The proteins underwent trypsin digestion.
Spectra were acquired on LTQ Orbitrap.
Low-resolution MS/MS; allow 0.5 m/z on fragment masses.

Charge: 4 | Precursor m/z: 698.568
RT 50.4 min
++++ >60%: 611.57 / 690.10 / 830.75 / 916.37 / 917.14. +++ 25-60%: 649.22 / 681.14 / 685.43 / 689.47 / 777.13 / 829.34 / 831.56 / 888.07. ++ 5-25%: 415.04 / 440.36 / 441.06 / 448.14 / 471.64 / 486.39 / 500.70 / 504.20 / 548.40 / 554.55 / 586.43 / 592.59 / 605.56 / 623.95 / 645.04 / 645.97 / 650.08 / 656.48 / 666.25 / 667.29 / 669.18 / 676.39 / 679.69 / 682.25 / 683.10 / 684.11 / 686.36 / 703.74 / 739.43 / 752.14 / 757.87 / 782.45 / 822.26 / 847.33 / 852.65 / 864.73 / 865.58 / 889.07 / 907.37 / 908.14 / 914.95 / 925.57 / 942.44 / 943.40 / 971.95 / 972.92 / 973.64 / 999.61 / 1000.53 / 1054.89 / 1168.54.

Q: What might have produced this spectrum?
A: QATYGYYLGNPAEFHDSSDHHTFK[+6.0201] (confidence 99%)

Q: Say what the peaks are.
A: 916.37 = y16++, 830.75 = y14++, 611.57 = y16+++, 777.13 = y20+++, 888.07 = y15++, 649.22 = y17+++, 829.34 = b7-H2O, 592.59 = y15+++, 667.29 = b6-NH3, 757.87 = y19+++, 666.25 = b6-H2O, 554.55 = y14+++, 972.92 = y17++, 847.33 = b7, 1054.89 = y18++, 684.11 = b6, 942.44 = b8-H2O, 782.45 = y13++, 1000.53 = b9-NH3, 504.20 = b5-NH3

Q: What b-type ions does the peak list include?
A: b6 and b7.